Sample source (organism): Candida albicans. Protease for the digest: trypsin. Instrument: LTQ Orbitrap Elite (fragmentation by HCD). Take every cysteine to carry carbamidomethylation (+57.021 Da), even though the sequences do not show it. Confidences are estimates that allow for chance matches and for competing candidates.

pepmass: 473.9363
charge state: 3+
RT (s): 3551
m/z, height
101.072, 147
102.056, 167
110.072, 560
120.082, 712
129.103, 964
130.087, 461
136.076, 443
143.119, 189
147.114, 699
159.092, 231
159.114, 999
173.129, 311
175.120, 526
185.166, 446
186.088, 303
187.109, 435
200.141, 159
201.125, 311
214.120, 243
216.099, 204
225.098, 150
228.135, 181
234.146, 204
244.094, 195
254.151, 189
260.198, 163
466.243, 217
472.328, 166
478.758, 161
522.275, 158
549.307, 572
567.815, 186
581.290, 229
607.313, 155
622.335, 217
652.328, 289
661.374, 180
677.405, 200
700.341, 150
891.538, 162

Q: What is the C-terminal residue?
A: Lysine (K)

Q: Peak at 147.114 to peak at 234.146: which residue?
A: gap=87.032; residue=serine (S); residue mass=87.032

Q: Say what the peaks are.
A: y1 +K 147.114 | y2 +S 234.146 | y5 +PFA 549.307 | y6 +K 677.405 | y8 +TI 891.538 | y10^2 +NE 567.815 | b2 +VS 187.109 | y1-H2O 129.103 | y1-NH3 130.087 | a2 159.114 | imm(E) 102.056 | imm(F) 120.082

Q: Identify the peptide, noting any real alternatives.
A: VSVNETIKPFASK - 0.99